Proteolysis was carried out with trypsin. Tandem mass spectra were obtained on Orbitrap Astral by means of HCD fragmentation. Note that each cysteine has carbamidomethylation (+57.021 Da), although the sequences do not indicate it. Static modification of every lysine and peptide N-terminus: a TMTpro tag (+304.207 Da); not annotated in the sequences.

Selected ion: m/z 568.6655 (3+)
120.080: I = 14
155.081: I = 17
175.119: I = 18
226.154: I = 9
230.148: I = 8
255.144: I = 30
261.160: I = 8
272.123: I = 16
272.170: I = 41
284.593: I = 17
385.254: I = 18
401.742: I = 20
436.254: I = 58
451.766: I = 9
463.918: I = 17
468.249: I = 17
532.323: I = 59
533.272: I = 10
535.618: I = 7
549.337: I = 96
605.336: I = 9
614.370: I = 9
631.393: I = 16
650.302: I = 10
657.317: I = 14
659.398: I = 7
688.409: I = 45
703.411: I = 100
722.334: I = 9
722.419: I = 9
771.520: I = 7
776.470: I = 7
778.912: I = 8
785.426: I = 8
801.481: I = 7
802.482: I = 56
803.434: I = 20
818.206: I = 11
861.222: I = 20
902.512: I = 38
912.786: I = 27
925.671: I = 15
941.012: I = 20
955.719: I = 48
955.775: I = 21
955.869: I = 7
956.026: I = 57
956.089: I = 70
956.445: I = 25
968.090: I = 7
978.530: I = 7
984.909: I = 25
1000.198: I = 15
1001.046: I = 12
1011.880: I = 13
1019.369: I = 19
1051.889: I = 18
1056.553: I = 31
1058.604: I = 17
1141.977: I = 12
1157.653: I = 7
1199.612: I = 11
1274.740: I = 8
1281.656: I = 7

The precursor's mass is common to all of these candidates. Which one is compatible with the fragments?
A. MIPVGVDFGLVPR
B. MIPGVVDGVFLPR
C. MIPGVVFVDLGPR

B, i.e. MIPGVVDGVFLPR. Match counts for b and y ions: 10 for A, 14 for B and 10 for C.

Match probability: 0.99
Fragment matches: 175.119 -> y1 | 272.170 -> y2 | 385.254 -> y3 | 532.323 -> y4 | 631.393 -> y5 | 688.409 -> y6 | 803.434 -> y7 | 902.512 -> y8 | 451.766 -> y8++ | 1058.604 -> y10 | 436.254 -> b1 | 549.337 -> b2 | 703.411 -> b4 | 802.482 -> b5 | 255.144 -> y2-NH3 | 614.370 -> y5-NH3 | 785.426 -> y7-H2O | 155.081 -> int PG | 261.160 -> int FL | 272.123 -> int VDG | 120.080 -> immonium F